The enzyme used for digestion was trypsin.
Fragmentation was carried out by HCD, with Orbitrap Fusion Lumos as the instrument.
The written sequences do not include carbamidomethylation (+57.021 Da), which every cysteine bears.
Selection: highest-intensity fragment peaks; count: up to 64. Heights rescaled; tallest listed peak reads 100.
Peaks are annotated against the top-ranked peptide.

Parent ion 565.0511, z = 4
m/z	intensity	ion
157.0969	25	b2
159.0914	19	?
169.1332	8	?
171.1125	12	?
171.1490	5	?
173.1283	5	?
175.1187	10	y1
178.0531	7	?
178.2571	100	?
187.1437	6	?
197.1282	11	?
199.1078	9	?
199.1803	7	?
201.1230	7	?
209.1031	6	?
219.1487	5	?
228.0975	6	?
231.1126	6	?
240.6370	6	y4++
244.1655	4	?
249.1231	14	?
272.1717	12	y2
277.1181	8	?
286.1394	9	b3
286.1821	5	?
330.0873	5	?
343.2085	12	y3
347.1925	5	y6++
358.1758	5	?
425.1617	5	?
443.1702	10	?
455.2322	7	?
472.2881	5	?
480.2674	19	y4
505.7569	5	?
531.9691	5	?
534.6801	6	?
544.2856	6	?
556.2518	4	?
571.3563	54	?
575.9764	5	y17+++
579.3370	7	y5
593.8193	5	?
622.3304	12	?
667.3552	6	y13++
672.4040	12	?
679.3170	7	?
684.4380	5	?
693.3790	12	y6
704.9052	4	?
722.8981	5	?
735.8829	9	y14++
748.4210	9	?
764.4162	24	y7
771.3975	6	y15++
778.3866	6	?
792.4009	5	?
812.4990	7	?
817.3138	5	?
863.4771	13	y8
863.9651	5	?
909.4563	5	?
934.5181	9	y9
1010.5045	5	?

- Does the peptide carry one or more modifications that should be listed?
  None.

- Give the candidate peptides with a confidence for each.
  GVEFVALAHGNDLAVANVHAPR [confident]

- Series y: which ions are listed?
  y1, y2, y3, y4, y5, y6, y7, y8, y9, y13, y14, y15 and y17.

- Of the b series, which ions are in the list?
  b2 and b3.

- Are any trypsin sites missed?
  Zero.